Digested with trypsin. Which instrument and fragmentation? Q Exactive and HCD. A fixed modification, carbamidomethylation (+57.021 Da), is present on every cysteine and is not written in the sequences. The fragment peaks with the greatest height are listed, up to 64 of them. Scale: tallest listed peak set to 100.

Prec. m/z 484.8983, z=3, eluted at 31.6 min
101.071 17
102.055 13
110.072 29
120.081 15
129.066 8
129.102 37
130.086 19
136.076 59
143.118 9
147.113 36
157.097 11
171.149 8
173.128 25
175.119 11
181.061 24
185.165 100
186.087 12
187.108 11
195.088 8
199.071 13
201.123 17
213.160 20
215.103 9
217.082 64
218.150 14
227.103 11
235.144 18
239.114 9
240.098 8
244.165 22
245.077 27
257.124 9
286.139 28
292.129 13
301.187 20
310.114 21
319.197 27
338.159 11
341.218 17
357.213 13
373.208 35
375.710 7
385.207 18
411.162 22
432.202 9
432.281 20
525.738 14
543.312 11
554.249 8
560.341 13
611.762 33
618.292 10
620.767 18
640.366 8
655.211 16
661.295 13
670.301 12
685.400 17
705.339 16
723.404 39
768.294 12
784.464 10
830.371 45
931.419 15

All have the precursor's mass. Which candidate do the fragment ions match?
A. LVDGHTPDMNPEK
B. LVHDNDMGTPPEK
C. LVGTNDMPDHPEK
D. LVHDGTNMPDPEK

Choose A, LVDGHTPDMNPEK. Matching the b and y ions to the spectrum gives 10 for A, 6 for B, 6 for C and 8 for D.

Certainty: near certain, 99%
What each peak is: 102.055 -> imm. E | 110.072 -> imm. H | 129.102 -> y1-18 | 130.086 -> y1-17 | 147.113 -> y1 | 185.165 -> a2 | 187.108 -> y3(2+) | 213.160 -> b2 | 310.114 -> DGH internal | 357.213 -> a4 | 373.208 -> y3 | 385.207 -> b4 | 411.162 -> DGHT internal | 525.738 -> y9-18(2+) | 554.249 -> y10-18(2+) | 611.762 -> y11-18(2+) | 618.292 -> y5 | 620.767 -> y11(2+) | 661.295 -> y12-18(2+) | 670.301 -> y12(2+) | 830.371 -> y7 | 931.419 -> y8